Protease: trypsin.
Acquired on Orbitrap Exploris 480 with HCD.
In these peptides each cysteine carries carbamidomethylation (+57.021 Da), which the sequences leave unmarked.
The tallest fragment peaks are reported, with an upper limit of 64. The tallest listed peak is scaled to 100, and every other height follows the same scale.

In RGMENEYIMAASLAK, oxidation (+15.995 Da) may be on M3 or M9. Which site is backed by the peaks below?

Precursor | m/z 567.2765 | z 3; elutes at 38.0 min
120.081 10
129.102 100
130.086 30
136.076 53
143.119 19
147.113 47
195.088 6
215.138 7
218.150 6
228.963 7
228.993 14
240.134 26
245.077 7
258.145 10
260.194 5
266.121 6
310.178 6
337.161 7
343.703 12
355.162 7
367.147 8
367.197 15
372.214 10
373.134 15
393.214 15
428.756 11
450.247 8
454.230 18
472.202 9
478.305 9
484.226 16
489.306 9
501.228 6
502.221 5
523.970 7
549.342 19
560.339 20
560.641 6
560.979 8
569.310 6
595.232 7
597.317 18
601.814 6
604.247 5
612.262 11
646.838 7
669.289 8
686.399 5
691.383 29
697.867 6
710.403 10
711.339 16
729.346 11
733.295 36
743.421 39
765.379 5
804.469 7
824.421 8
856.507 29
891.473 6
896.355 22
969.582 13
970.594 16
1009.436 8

Ion evidence (y7 at 691.383, b6 at 733.295 and b7 at 896.355) fits M3, not M9. The site of modification is M3; the peptide is RGM(ox)ENEYIMAASLAK.

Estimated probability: 0.99
Peak annotations: 129.102 y1-H2O | 130.086 y1-NH3 | 136.076 Y immonium | 147.113 y1 | 218.150 y2 | 367.147 b6^2 | 373.134 internal ENE | 472.202 b4-H2O | 489.306 y5 | 560.339 y6 | 604.247 b5 | 669.289 b6-CH4SO | 691.383 y7 | 733.295 b6 | 804.469 y8 | 896.355 b7 | 1009.436 b8